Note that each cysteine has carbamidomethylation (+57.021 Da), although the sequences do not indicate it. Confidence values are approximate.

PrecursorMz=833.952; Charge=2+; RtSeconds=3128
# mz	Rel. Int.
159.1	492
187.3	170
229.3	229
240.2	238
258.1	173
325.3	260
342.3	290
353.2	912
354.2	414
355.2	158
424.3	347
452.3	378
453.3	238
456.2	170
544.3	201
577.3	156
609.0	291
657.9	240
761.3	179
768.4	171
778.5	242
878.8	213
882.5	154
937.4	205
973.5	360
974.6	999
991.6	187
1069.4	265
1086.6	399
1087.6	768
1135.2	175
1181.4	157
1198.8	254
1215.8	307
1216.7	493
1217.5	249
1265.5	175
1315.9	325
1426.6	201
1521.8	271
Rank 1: (-17.03)-QQLVELGLLREEEK
Estimated confidence: secure
Mods: cyclisation to pyroglutamate on the N-terminus
Elemental formula: C73H123N19O25
Bonds covered: 6 of 13
From protein: Centrosomal protein of 112 kDa (CEP112, Q8N8E3)
Residues: 746-759
Protein's organism: Homo sapiens
Residues whose order the peaks leave open: G7-K14
Assignments:
  240.2 b2
  325.3 a3
  353.2 b3
  424.3 a4
  452.3 b4
  657.9 y11^2
  778.5 y13^2
  973.5 y8
  1086.6 y9
  1215.8 y10

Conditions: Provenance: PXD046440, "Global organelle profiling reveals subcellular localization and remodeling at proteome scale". The study covers Homo sapiens and Human coronavirus OC43. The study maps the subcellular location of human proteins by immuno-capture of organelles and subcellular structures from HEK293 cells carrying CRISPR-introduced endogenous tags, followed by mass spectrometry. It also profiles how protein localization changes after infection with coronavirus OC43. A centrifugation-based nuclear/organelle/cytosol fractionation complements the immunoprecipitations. The sample: strain: HEK293; material: cells. The digest was prepared with trypsin. Acquired on Orbitrap Fusion Lumos with HCD. Fragments were measured at unit resolution, so match them within 0.5 m/z.